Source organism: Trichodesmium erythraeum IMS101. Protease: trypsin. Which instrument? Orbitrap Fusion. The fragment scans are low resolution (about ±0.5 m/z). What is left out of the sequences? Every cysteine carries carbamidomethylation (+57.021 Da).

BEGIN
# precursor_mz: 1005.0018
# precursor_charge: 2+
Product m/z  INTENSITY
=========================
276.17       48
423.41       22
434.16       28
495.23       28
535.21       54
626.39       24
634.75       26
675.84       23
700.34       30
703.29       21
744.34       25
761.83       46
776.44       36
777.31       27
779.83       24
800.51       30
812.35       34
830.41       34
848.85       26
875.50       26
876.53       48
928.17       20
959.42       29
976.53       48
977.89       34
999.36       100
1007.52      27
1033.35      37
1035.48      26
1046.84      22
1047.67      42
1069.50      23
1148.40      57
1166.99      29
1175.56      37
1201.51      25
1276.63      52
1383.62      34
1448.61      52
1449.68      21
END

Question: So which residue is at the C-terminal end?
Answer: R, arginine.

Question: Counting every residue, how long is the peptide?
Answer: Length: 20 residues.

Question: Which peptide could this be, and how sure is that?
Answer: TALQM[Oxidation]GDTGAATVLQTSATR 99%

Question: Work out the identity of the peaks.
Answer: y2 276.17, y4 434.16, y5 535.21, y7 776.44, y8 875.50, y9-NH3 959.42, y9 976.53, b11 1033.35, y10 1047.67, y12 1175.56, y13 1276.63, y15 1448.61, y15 isotope 1449.68